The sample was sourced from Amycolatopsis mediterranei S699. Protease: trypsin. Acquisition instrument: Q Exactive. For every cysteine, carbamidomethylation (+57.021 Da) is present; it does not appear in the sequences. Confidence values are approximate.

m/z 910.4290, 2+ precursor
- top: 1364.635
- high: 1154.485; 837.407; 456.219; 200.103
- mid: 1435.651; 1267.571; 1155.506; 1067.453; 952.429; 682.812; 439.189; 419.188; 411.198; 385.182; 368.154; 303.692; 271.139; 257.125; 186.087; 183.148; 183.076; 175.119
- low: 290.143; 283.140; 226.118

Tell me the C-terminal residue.
Arginine, R.

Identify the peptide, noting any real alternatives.
AQANAPISDDGTFIEDR 0.99

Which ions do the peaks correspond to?
175.119 = y1; 183.076 = b2-NH3; 186.087 = internal AN; 200.103 = b2; 257.125 = internal ANA; 271.139 = b3; 283.140 = internal NAP; 290.143 = y2; 368.154 = b4-NH3; 385.182 = b4; 419.188 = y3; 439.189 = b5-NH3; 456.219 = b5; 682.812 = y12^2+; 837.407 = y7; 952.429 = y8; 1067.453 = y9; 1154.485 = y10; 1267.571 = y11; 1364.635 = y12; 1435.651 = y13